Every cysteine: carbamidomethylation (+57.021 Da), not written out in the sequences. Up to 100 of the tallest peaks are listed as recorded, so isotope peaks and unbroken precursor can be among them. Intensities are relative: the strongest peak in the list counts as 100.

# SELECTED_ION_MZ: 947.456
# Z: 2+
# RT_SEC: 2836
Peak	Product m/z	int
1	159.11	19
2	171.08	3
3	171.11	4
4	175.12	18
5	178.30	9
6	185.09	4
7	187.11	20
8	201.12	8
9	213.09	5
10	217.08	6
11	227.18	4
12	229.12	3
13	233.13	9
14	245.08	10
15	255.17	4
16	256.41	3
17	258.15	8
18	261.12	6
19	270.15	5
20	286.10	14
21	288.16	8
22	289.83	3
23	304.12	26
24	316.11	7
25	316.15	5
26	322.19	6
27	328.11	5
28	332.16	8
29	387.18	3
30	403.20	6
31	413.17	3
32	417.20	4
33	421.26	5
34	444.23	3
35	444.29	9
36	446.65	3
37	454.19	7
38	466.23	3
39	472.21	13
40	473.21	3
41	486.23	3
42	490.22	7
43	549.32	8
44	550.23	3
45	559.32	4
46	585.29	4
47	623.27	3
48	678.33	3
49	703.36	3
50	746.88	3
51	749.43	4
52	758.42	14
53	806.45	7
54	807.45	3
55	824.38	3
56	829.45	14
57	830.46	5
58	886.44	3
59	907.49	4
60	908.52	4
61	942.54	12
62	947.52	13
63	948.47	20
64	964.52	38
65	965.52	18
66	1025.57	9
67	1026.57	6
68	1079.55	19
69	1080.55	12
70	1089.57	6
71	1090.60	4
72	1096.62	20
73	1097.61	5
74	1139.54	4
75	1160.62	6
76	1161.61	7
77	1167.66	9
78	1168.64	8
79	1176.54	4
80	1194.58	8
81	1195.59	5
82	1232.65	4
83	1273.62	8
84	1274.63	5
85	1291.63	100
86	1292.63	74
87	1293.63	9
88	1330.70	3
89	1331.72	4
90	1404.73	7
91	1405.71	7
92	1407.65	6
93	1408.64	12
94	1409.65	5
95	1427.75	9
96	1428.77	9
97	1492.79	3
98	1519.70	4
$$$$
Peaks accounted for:
175.12	y1+
217.08	a2+
245.08	b2+
316.11	b3+
444.29	y4+
559.32	y5+
758.42	y7+
829.45	y8+
942.54	y9+
1025.57	y10-CH4SO+
1026.57	y10-CH4SO+ isotope
1089.57	y10+
1096.62	y11-CH4SO+
1097.61	y11-CH4SO+ isotope
1160.62	y11+
1167.66	y12-CH4SO+
Ranked matches:
- DEASPYAAM(ox)LAAQDVAVR | 99%
PTMs: oxidation on M9
Elemental formula: C80H128N22O29S
Monoisotopic mass: 1892.8938 Da
Share of listed intensity explained: 17%
Cleavages seen: 10 of 17
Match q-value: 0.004
Neutral mass: 1892.897 Da
Residues whose order the peaks leave open: D1-E2, S4-A7, A12-Q13, V15-V17

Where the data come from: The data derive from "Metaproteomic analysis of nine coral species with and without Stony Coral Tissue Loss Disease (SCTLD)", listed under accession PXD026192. Conditions of this sample: organism: Pseudodiploria clivosa; material: coral nubbin (tissue with skeleton). Proteolysis was carried out with trypsin. Spectra from Orbitrap Fusion Lumos.